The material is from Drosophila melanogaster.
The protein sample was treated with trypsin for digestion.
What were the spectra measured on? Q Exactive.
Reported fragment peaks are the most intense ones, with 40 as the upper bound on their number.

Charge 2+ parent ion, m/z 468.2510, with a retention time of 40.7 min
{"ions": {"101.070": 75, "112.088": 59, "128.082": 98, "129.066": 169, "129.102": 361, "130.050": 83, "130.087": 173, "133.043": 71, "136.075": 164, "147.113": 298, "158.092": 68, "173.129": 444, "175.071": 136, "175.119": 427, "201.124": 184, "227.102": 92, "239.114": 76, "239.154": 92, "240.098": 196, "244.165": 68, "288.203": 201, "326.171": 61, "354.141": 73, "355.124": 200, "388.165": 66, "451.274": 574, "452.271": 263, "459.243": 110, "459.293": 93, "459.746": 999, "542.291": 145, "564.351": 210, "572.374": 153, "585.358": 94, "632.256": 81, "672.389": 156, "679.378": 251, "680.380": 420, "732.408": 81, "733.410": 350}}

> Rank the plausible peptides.
QQDIYIR (99%)

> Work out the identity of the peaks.
175.119 = y1; 288.203 = y2; 564.351 = y4; 679.378 = y5; 158.092 = y1-NH3; 239.114 = b2-H2O; 240.098 = b2-NH3; 354.141 = b3-H2O; 355.124 = b3-NH3; 101.070 = a1; 459.243 = p-H2O^2; 112.088 = immonium R-NH3; 136.075 = immonium Y

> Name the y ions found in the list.
y1, y2, y4 and y5.

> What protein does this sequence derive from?
ABC transporter domain-containing protein (Dmel\CG1801, Q9VRG5), residues 191 to 197.

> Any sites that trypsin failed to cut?
None present.